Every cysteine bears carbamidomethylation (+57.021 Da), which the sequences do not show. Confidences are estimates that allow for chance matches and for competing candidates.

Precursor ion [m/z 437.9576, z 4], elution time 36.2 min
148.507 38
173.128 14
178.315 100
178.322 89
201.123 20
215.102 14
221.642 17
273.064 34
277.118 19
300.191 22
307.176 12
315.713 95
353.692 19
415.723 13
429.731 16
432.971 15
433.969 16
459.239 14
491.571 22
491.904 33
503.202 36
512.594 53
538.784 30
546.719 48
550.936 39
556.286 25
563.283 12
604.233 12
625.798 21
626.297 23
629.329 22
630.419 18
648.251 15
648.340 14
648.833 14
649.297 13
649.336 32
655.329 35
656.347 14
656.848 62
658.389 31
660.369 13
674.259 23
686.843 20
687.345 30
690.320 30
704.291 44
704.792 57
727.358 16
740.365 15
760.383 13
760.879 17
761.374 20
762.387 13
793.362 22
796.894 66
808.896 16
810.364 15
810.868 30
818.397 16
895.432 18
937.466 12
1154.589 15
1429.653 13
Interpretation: FEGCYHGHSDSLLVK
Match confidence: almost certain
Theoretical neutral mass: 1747.7988 Da | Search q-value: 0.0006 | Order taken from the database: G3-Y5, H6-H8, S11-L12, L13-V14
Assigned peaks:
m/z 491.571: y13(3+)
m/z 658.389: z6
m/z 538.784: z10(2+)
m/z 793.362: z14(2+)
m/z 277.118: b2
m/z 674.259: c5
m/z 503.202: c8(2+)
m/z 546.719: c9(2+)
m/z 604.233: c10(2+)
m/z 704.291: c12(2+)
m/z 810.364: c14(2+)
m/z 491.904: y13(3+) isotope
m/z 704.792: c12(2+) isotope

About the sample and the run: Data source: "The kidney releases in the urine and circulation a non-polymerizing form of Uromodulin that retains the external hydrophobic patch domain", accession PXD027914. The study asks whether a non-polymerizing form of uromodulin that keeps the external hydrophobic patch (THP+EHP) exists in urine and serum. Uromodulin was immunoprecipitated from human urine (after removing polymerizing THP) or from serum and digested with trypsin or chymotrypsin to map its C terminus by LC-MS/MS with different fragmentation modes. Experimental condition: organism: Homo sapiens; method: Orbitrap Fusion Lumos, trypsin digest, EThcD. The peptides come from proteins digested with trypsin. These are EThcD spectra.